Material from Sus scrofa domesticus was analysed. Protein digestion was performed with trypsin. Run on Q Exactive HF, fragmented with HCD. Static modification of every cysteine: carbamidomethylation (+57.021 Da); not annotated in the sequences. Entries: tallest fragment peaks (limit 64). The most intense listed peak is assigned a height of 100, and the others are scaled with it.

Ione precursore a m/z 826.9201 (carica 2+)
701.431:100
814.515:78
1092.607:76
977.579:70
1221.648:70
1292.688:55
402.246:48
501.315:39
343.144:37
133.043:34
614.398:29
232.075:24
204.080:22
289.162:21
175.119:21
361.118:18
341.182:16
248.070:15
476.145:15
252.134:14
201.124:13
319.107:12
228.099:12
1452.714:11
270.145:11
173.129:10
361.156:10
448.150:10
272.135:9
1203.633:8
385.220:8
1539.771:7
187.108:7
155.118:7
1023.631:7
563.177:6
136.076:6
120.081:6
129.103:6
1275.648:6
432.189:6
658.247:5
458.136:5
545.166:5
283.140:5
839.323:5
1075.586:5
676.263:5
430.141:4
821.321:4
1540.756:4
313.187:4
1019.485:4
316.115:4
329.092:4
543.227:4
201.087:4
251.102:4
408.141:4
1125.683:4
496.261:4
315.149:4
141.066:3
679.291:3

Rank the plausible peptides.
LSCAEDYLSLVLNR
Estimated confidence: 0.99
Other contenders: none found

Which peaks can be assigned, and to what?
y(1) (175.119); y(2) (289.162); y(3) (402.246); y(4) (501.315); y(5) (614.398); y(6) (701.431); y(7) (814.515); y(8) (977.579); y(9) (1092.607); y(10) (1221.648); y(11) (1292.688); y(12) (1452.714); b(2) (201.124); b(3) (361.156); b(4) (432.189); b(6) (676.263); b(7) (839.323); y(2)-NH3 (272.135); y(3)-NH3 (385.220); y(9)-NH3 (1075.586); y(10)-H2O (1203.633); y(11)-NH3 (1275.648); b(3)-H2O (343.144); b(5)-H2O (543.227); b(6)-H2O (658.247); b(7)-H2O (821.321); a(2) (173.129); internal AE (201.087); internal CA-CO (204.080); internal CA (232.075); internal SC (248.070); internal AED (316.115); internal SCA (319.107); internal CAE (361.118); internal EDY (408.141); internal SCAE (448.150); internal CAED (476.145); imm(C(cam)) (133.043); imm(Y) (136.076)

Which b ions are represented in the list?
b2, b3, b4, b6 and b7.

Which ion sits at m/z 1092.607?
m/z 1092.607 is identified as y(9), representing the last 9 residues (DYLSLVLNR), charge 1+.

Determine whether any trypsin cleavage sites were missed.
The peptide contains none.

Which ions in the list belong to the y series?
y1, y2, y3, y4, y5, y6, y7, y8, y9, y10, y11 and y12.